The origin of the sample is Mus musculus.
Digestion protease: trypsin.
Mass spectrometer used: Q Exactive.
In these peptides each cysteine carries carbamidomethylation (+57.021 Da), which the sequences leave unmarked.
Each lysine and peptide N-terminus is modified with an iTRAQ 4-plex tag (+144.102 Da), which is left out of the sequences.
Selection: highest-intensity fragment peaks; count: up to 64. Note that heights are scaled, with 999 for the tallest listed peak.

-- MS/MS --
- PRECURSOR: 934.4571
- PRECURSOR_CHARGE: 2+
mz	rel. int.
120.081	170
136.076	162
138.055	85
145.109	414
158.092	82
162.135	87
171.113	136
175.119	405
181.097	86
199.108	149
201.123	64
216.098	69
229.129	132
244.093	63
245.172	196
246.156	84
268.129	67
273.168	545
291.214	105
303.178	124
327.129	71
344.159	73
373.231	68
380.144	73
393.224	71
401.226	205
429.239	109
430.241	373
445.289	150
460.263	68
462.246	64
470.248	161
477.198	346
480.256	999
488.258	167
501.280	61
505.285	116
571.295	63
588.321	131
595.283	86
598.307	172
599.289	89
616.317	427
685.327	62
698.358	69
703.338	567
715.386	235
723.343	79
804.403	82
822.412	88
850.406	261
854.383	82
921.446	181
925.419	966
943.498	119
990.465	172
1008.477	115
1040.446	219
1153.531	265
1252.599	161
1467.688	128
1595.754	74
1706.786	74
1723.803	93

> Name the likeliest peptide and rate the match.
QQSQVLDAMQDSFAR (99%)

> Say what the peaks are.
| m/z | ion |
|---|---|
| 175.119 | y1 |
| 246.156 | y2 |
| 393.224 | y3 |
| 480.256 | y4 |
| 595.283 | y5 |
| 723.343 | y6 |
| 854.383 | y7 |
| 925.419 | y8 |
| 1040.446 | y9 |
| 1153.531 | y10 |
| 1252.599 | y11 |
| 1467.688 | y13 |
| 1595.754 | y14 |
| 273.168 | b1 |
| 401.226 | b2 |
| 488.258 | b3 |
| 616.317 | b4 |
| 715.386 | b5 |
| 943.498 | b7 |
| 158.092 | y1-NH3 |
| 229.129 | y2-NH3 |
| 462.246 | y4-H2O |
| 470.248 | b3-H2O |
| 598.307 | b4-H2O |
| 599.289 | b4-NH3 |
| 698.358 | b5-NH3 |
| 245.172 | a1 |
| 373.231 | a2 |
| 460.263 | a3 |
| 588.321 | a4 |
| 216.098 | QS internal |
| 244.093 | QD internal |
| 344.159 | QSQ internal |
| 120.081 | imm F |
| 145.109 | tag ion |

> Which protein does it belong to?
Clusterin (Clu, Q06890), residues 167 to 181.

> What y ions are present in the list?
y1, y2, y3, y4, y5, y6, y7, y8, y9, y10, y11, y13 and y14.

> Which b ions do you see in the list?
b1, b2, b3, b4, b5 and b7.

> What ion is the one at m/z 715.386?
The annotation at m/z 715.386 is b5, which stands for the first 5 residues (QQSQV), charge 1+.